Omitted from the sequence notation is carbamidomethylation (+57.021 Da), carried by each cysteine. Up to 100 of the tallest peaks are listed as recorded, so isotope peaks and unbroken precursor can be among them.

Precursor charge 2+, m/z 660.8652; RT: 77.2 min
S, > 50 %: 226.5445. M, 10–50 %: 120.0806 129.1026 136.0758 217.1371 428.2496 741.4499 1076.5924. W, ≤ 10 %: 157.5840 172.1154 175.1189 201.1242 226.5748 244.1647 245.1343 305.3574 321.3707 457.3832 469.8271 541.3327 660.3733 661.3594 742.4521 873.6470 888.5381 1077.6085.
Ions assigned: 244.1647 is y2 | 428.2496 is y4 | 541.3327 is y5 | 741.4499 is y7 | 1076.5924 is y10 | 245.1343 is b2 | 129.1026 is y1-H2O | 217.1371 is a2 | 120.0806 is F immonium | 742.4521 is y7 M+1
Peptide call: MLSTFSILPSPK
Confidence in the match: very likely
Modified residues: none; Elemental formula: C61H101N13O17S; Precursor mass error: -0.0 ppm; Intensity explained: 41%; Bonds covered: 5 of 11; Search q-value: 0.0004; Residues whose order the peaks leave open: M1-L2, S3-F5, S6-I7, P9-S10, P11-K12

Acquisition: The biological source of the sample is Fomitopsis pinicola. The protein sample was treated with trypsin for digestion. Acquisition was done on Orbitrap Exploris 480.